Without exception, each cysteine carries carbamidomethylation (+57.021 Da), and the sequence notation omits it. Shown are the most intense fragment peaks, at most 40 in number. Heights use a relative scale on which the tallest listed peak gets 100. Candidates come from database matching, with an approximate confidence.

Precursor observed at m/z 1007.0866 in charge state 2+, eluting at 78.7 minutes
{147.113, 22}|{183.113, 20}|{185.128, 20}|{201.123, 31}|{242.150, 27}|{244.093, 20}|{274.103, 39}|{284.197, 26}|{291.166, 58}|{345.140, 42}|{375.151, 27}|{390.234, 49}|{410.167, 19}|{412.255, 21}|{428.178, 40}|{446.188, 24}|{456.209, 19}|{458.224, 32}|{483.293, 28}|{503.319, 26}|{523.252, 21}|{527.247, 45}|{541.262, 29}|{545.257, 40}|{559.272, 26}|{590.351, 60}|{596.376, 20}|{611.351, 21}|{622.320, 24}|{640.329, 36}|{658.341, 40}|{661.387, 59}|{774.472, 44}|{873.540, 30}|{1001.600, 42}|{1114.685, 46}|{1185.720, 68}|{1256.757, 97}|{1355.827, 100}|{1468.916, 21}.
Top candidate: VTTGDAIVAALQVIASIVGSK (0.99)
Elemental formula: C89H157N23O29
Mass error: +3.4 ppm
Explained intensity: 80%
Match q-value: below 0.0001
Protein match: Phosphoglucosamine mutase (glmM, B6END8)
Position in protein: 336-356
Organism: Aliivibrio salmonicida
Neutral mass: 2012.159 Da
Stretches of unproven order: V1-T2, T3-A6, G19-S20
Peak labels:
- y1, 147.113
- b2-H2O, 183.113
- int. AI, 185.128
- b2, 201.123
- int. LQ, 242.150
- int. GDA, 244.093
- int. TGD, 274.103
- int. AIV, 284.197
- y3, 291.166
- int. TGDA, 345.140
- int. TTGD, 375.151
- y4, 390.234
- int. ALQV, 412.255
- b5-H2O, 456.209
- y5, 503.319
- b6-H2O, 527.247
- b6, 545.257
- y6, 590.351
- b7-H2O, 640.329
- b7, 658.341
- y7, 661.387
- y8, 774.472
- y9, 873.540
- y10, 1001.600
- y11, 1114.685
- y12, 1185.720
- y13, 1256.757
- y14, 1355.827
- y15, 1468.916

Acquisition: The sample analysed here came from Aliivibrio salmonicida LFI1238. Conditions of this sample: strain: LFI1238; medium: minimal medium with 1% beta-chitin as sole carbon source; time: mid-exponential phase. The proteins were cleaved with trypsin. Peptides were fragmented with HCD and the spectra were recorded on Q Exactive.